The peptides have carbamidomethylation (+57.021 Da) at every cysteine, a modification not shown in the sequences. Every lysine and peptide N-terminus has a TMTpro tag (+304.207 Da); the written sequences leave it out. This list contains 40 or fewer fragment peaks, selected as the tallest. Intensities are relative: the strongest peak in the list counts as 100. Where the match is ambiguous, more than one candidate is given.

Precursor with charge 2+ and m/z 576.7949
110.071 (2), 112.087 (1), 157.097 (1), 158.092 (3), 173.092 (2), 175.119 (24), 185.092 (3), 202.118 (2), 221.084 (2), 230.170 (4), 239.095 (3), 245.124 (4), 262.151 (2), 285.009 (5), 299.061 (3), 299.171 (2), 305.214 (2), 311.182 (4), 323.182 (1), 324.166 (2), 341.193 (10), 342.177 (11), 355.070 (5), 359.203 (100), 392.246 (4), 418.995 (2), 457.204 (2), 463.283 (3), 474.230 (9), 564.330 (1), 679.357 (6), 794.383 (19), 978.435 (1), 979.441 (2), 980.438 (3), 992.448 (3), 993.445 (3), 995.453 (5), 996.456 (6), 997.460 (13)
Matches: {"SATDDPSR": "99%"}
Mods: only the fixed ones
Molecular formula: C40[13C]7H78N12[15N]2O19
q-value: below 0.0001
From protein: Glutamine--fructose-6-phosphate aminotransferase [isomerizing] 2 (Gfpt2, Q9Z2Z9)
Location: 298-305
Protein's organism: Mus musculus
Observed mass: 1151.575 Da
Explained peaks: 175.119 is y(1) | 262.151 is y(2) | 359.203 is y(3) | 474.230 is y(4) | 392.246 is b(1) | 463.283 is b(2) | 564.330 is b(3) | 679.357 is b(4) | 794.383 is b(5) | 158.092 is y(1)-NH3 | 245.124 is y(2)-NH3 | 341.193 is y(3)-H2O | 342.177 is y(3)-NH3 | 457.204 is y(4)-NH3 | 157.097 is internal PS-CO | 173.092 is internal AT | 185.092 is internal PS | 112.087 is R-NH3 immonium | 305.214 is cleaved tag

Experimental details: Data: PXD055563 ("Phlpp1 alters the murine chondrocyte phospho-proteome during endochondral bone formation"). Organism of origin: Mus musculus. Conditions of this sample: material: chondrocytes; extract: total protein (unenriched); fraction: 09. The proteins underwent trypsin digestion. Run on Orbitrap Fusion Lumos.